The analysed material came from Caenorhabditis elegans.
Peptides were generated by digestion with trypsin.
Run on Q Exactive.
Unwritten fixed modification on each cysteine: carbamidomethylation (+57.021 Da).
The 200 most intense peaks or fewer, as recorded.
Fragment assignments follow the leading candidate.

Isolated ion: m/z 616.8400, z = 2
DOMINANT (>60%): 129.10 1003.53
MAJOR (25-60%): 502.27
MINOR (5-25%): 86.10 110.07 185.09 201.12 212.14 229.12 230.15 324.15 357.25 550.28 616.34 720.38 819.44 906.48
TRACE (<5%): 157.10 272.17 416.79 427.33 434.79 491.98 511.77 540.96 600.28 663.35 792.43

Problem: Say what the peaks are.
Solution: immonium L/I (86.10); internal VG-CO (129.10); internal VG (157.10); internal PS (185.09); b2-H2O (212.14); b2 (230.15); y10++ (502.27); y5 (550.28); y6 (663.35); y7 (720.38); y8 (819.44); y9 (906.48); y10 (1003.53)

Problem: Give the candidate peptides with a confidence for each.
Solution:
1) TKPSVGINGFGR	high

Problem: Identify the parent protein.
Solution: Glyceraldehyde-3-phosphate dehydrogenase 3 (gpd-3, P17330), residues 2 to 13.

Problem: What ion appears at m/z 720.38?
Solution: Identity of m/z 720.38: y7 - the last 7 residues (GINGFGR), charge 1+.

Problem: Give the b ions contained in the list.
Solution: b2.

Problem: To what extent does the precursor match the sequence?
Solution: The theoretical m/z is 616.8409, which gives an error of -1.5 ppm.